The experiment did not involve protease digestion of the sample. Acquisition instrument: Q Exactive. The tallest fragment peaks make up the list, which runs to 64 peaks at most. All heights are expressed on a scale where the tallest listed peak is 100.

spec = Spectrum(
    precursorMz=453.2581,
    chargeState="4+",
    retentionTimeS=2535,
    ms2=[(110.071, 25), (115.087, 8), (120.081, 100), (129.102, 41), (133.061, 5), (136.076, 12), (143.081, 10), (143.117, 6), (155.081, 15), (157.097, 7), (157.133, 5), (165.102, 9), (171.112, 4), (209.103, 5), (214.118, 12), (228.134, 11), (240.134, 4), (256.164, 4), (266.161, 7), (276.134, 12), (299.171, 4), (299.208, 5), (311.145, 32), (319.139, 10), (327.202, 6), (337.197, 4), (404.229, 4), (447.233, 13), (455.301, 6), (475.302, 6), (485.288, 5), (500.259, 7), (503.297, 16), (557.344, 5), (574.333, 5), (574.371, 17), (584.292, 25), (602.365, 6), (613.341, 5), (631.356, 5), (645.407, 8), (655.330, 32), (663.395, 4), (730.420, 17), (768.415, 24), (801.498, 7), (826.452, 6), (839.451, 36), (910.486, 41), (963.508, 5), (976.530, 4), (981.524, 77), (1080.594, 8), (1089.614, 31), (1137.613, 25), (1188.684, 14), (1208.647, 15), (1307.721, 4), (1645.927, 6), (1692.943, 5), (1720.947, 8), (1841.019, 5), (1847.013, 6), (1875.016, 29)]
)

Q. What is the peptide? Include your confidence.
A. FQKVVAGVAAALAHKYH (99%)

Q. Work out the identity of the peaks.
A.
110.071	imm(H)
115.087	int(AA-CO)
120.081	imm(F)
129.102	int(GV-CO)
136.076	imm(Y)
143.081	int(AA)
143.117	int(VA-CO)
157.097	int(GV)
171.112	int(VA)
209.103	int(AH)
214.118	int(AAA)
228.134	int(VAG)
256.164	int(AAL)
266.161	int(HK)
276.134	b2
299.171	int(AGVA)
319.139	y2
327.202	int(VVAG)
337.197	int(AHK)
404.229	b3
447.233	y3
475.302	a4
485.288	b4-H2O
500.259	int(AHKY)
503.297	b4
574.371	a5
584.292	y4
602.365	b5
655.330	y5
730.420	b7
768.415	y6
839.451	y7
910.486	y8
981.524	y9
1080.594	y10
1137.613	y11
1208.647	y12
1307.721	y13
1645.927	y16-NH3

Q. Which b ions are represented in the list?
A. b2, b3, b4, b5 and b7.

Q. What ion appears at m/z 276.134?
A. At m/z 276.134 the ion is b2, which denotes the first 2 residues (FQ), charge 1+.

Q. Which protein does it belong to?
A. Beta-globin (Hbb-bs, A8DUK4), residues 131 to 147.